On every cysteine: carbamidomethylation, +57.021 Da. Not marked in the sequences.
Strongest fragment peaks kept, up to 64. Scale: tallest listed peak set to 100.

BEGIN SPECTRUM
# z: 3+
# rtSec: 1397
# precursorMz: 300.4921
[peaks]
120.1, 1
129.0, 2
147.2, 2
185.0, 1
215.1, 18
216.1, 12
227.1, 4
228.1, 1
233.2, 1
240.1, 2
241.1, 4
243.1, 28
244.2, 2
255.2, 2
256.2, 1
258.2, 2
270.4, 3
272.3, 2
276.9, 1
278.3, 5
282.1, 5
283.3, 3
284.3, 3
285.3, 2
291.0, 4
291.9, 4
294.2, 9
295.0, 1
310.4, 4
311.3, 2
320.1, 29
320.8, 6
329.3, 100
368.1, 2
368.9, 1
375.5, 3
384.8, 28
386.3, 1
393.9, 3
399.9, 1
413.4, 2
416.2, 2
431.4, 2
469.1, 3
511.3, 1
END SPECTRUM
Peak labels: 431.4 y3 +FHK | 329.3 y5^2 +PE | 393.9 y6^2 +E | 243.1 b2 +IE | 320.1 y5-H2O^2 | 384.8 y6-H2O^2 | 215.1 a2
Assignment: IEPEFHK
How sure: 95%
PTMs: none; Calculated mass: 898.4549 Da; Mass error: -0.4 ppm; Share of listed intensity explained: 66%; Bond coverage: 3 of 6; Source protein: Dimodular nonribosomal peptide synthase (dhbF, P45745); Position in protein: 1278-1284; Measured neutral mass: 898.454 Da; Residues whose order the peaks leave open: P3-E4, F5-K7

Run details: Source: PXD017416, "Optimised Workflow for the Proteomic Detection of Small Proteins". The material is from Bacillus subtilis subsp. subtilis str. 168. Conditions of this sample: strain: 168 trp+; material: cells; extract: trypsin digest; method: LTQ Orbitrap Elite, CID. Enzyme: trypsin. Fragment ions were generated by CID. Fragment masses are of low resolution, good to about 0.5 m/z.